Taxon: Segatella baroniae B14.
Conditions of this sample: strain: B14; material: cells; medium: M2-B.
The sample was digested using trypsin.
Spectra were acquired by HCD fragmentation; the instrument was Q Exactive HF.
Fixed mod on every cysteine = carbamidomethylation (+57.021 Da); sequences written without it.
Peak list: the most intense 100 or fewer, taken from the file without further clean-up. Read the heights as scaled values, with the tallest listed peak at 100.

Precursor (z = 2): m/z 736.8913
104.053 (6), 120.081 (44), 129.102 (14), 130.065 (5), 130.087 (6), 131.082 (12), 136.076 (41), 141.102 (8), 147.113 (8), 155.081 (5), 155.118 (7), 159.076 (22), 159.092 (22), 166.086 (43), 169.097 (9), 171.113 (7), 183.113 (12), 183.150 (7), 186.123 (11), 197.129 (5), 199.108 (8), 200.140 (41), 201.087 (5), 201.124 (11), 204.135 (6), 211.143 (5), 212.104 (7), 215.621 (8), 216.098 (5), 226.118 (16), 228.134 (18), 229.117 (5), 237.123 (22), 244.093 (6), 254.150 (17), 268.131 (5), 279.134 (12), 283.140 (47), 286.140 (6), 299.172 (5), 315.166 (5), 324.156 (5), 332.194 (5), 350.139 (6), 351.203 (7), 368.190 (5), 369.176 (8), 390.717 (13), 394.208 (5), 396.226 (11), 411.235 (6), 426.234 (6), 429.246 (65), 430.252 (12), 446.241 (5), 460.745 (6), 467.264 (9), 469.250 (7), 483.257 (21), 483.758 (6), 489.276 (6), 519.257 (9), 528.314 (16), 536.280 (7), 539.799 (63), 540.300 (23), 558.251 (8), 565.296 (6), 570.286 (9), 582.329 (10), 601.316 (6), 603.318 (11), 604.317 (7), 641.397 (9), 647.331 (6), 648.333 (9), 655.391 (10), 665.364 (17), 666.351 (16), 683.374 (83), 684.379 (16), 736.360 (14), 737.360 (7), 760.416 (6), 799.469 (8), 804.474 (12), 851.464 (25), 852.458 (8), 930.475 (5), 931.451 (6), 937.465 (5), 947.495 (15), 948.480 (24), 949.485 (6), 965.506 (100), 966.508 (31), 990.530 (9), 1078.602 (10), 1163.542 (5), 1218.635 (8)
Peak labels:
imm F	120.081
y1	166.086
a2	171.113
b2	199.108
y2	237.123
b3-H2O	268.131
internal PAN	283.140
b3	286.140
internal ANL	299.172
y3	324.156
internal NLPA	396.226
internal PANLA	467.264
b6	570.286
internal PSIGNL	582.329
b7-H2O	665.364
b7-NH3	666.351
b7	683.374
b7 iso1	684.379
b9	851.464
b10-H2O	947.495
b10-NH3	948.480
b10-NH3 iso1	949.485
b10	965.506
b10 iso1	966.508
Likeliest peptide: TPSIGNLPANLASAF - 99%
Molecular formula: C66H105N17O21
Calculated mass: 1471.7671 Da
Error: +0.6 ppm
Share of listed intensity explained: 40%
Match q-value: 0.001
Protein's organism: Segatella baroniae